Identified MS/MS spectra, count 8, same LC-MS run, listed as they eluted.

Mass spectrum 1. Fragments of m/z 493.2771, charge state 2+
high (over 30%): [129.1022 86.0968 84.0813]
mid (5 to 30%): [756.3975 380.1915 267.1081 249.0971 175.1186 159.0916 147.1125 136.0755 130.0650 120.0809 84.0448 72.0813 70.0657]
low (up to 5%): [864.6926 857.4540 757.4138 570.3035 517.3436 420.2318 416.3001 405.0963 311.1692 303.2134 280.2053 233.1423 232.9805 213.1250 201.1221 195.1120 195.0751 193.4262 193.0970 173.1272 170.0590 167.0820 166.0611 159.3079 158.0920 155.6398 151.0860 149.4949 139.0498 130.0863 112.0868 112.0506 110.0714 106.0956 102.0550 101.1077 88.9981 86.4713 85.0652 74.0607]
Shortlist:
#1 KTSVTFFR [90%]
Interpreted peaks: 175.1186 (y1); 570.3035 (y4); 756.3975 (y6); 857.4540 (y7); 158.0920 (y1-NH3); 420.2318 (y7-H2O^2); 213.1250 (b2-NH3); 101.1077 (a1); 72.0813 (immonium V); 74.0607 (immonium T); 84.0813 (immonium K-NH3); 112.0868 (immonium R-NH3); 120.0809 (immonium F)

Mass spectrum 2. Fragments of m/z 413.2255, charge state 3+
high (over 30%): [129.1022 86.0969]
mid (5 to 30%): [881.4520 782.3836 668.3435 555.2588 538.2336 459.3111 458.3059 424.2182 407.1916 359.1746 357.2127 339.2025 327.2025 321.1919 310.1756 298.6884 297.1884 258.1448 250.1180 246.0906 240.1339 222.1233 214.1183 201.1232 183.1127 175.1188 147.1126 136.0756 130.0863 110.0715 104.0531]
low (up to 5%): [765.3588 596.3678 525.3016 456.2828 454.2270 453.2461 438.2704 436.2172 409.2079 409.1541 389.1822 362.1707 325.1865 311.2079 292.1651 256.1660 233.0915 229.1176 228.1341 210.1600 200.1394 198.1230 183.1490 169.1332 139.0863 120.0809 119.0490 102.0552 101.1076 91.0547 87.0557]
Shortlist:
#1 VEKVNIMNYK [99%]
Interpreted peaks: 147.1126 (y1); 310.1756 (y2); 424.2182 (y3); 555.2588 (y4); 668.3435 (y5); 782.3836 (y6); 881.4520 (y7); 229.1176 (b2); 357.2127 (b3); 456.2828 (b4); 129.1022 (y1-H2O); 130.0863 (y1-NH3); 292.1651 (y2-H2O); 407.1916 (y3-NH3); 538.2336 (y4-NH3); 765.3588 (y6-NH3); 339.2025 (b3-H2O); 438.2704 (b4-H2O); 201.1232 (a2); 200.1394 (NI-CO internal); 214.1183 (VN internal); 228.1341 (NI internal); 240.1339 (EK-H2O internal); 246.0906 (MN internal); 258.1448 (EK internal); 327.2025 (VNI internal); 359.1746 (NIM internal); 409.1541 (MNY internal); 86.0969 (immonium L/I); 87.0557 (immonium N); 101.1076 (immonium K); 102.0552 (immonium E); 104.0531 (immonium M); 136.0756 (immonium Y)

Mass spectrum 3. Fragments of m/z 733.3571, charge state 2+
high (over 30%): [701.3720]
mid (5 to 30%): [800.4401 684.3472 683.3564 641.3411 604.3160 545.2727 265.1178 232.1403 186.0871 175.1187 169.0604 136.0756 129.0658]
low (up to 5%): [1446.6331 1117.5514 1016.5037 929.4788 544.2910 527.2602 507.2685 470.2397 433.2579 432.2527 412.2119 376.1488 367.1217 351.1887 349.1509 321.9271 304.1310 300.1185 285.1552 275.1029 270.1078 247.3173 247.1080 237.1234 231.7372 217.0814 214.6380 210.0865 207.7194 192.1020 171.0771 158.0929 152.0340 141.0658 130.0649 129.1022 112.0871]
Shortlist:
#1 GQYTSEVPPFQGR [99%]
Interpreted peaks: 175.1187 (y1); 232.1403 (y2); 507.2685 (y4); 604.3160 (y5); 701.3720 (y6); 351.1887 (y6^2); 800.4401 (y7); 929.4788 (y8); 1016.5037 (y9); 1117.5514 (y10); 186.0871 (b2); 349.1509 (b3); 684.3472 (y6-NH3); 169.0604 (b2-NH3); 158.0929 (a2); 217.0814 (SE internal); 237.1234 (YT-CO internal); 247.1080 (YT-H2O internal); 265.1178 (YT internal); 470.2397 (PPFQ internal); 527.2602 (PPFQG internal); 112.0871 (immonium R-NH3); 136.0756 (immonium Y)

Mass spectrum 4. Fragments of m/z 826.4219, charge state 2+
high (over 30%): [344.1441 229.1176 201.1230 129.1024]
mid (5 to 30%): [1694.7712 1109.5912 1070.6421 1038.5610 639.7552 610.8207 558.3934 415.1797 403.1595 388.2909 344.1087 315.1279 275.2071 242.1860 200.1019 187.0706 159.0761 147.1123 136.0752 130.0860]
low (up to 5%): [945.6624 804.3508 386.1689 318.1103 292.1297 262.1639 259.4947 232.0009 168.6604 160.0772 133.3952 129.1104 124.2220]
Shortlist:
#1 DIDAQAGYMEGIIKK [99%]
Interpreted peaks: 147.1123 (y1); 275.2071 (y2); 388.2909 (y3); 558.3934 (y5); 1038.5610 (y9); 1109.5912 (y10); 229.1176 (b2); 344.1441 (b3); 415.1797 (b4); 129.1024 (y1-H2O); 130.0860 (y1-NH3); 610.8207 (y11-NH3^2); 201.1230 (a2); 159.0761 (DA-CO internal); 187.0706 (DA internal); 200.1019 (AQ internal); 242.1860 (IK internal); 292.1297 (AGY internal); 315.1279 (DAQ internal); 318.1103 (MEG internal); 136.0752 (immonium Y)

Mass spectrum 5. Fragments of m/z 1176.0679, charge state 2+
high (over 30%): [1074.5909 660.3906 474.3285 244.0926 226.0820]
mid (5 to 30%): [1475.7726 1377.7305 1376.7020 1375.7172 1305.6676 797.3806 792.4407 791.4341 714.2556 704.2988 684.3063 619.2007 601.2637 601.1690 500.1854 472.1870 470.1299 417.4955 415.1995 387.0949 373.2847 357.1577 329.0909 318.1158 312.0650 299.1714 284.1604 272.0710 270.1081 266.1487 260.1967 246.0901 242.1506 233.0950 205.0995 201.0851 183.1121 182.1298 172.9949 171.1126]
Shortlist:
#1 TMNECGIQVAETPSVMGETLIK [90%]
Interpreted peaks: 260.1967 (y2); 373.2847 (y3); 474.3285 (y4); 660.3906 (y6); 791.4341 (y7); 1074.5909 (y10); 1375.7172 (y13); 233.0950 (b2); 205.0995 (a2); 266.1487 (PSV-H2O internal); 284.1604 (PSV internal); 299.1714 (GIQ internal); 415.1995 (PSVM internal); 601.2637 (PSVMGE internal)

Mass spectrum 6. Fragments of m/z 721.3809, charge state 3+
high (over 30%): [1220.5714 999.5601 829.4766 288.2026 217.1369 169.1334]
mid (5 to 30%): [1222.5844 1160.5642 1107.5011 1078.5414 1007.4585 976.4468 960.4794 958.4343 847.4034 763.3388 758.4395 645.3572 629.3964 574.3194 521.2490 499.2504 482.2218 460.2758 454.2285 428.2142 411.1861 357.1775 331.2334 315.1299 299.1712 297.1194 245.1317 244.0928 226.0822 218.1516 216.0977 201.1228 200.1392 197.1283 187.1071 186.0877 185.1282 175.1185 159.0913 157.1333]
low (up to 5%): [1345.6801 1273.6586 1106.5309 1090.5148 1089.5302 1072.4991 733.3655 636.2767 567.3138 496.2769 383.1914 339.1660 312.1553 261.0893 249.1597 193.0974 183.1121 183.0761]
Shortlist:
#1 LMENTFRDVNIALANELAK [99%]
Interpreted peaks: 218.1516 (y2); 331.2334 (y3); 460.2758 (y4); 574.3194 (y5); 645.3572 (y6); 758.4395 (y7); 829.4766 (y8); 245.1317 (b2); 1007.4585 (b8); 1106.5309 (b9); 1220.5714 (b10); 200.1392 (y2-H2O); 201.1228 (y2-NH3); 217.1369 (a2); 297.1194 (ANE-H2O internal); 299.1712 (NIA internal); 315.1299 (ANE internal); 339.1660 (NEL-H2O internal); 357.1775 (NEL internal); 428.2142 (LANE internal)

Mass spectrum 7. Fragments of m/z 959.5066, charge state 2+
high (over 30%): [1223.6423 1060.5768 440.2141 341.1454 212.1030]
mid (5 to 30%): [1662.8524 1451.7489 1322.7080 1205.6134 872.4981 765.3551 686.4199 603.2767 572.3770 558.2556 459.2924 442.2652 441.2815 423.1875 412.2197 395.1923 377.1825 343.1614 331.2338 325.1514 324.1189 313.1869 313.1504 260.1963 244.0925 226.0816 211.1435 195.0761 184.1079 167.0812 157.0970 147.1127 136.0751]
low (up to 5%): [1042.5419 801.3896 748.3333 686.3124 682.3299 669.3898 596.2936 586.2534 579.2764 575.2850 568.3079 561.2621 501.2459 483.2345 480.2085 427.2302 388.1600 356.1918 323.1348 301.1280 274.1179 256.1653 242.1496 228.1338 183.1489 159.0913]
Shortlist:
#1 GVVPNEVYTSWNLQALK [99%]
Interpreted peaks: 147.1127 (y1); 260.1963 (y2); 331.2338 (y3); 459.2924 (y4); 572.3770 (y5); 686.4199 (y6); 872.4981 (y7); 1060.5768 (y9); 1223.6423 (y10); 1322.7080 (y11); 1451.7489 (y12); 1662.8524 (y14); 157.0970 (b2); 256.1653 (b3); 441.2815 (y4-H2O); 442.2652 (y4-NH3); 669.3898 (y6-NH3); 579.2764 (b6-NH3); 313.1869 (LQA internal); 323.1348 (PNE-H2O internal); 325.1514 (NEV-H2O internal); 341.1454 (PNE internal); 343.1614 (NEV internal); 356.1918 (NLQ internal); 388.1600 (SWN internal); 427.2302 (NLQA internal); 440.2141 (VPNE internal); 501.2459 (SWNL internal); 603.2767 (PNEVY internal); 136.0751 (immonium Y); 159.0913 (immonium W)

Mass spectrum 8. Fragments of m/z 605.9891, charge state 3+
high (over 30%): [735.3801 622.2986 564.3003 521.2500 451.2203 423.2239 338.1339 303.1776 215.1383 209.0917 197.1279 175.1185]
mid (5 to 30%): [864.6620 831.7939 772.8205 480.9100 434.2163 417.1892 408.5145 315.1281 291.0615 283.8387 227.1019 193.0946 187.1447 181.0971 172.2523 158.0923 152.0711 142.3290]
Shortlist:
#1 EPEIIDVATLLTSMGAR [90%]
Interpreted peaks: 175.1185 (y1); 303.1776 (y3); 434.2163 (y4); 521.2500 (y5); 622.2986 (y6); 735.3801 (y7); 227.1019 (b2); 158.0923 (y1-NH3); 417.1892 (y4-NH3); 209.0917 (b2-H2O); 338.1339 (b3-H2O); 451.2203 (b4-H2O); 564.3003 (b5-H2O); 187.1447 (TL-CO internal); 197.1279 (TL-H2O internal); 215.1383 (TL internal)

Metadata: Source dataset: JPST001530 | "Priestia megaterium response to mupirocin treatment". The biological source of the sample is Priestia megaterium NBRC 15308 = ATCC 14581. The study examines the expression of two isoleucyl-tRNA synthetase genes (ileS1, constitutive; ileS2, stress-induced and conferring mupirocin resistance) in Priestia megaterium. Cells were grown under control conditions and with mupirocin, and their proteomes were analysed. Recorded for this sample: strain: NBRC 15308 (ATCC 14581). The proteins had been digested by trypsin. The measurements were made on Q Exactive.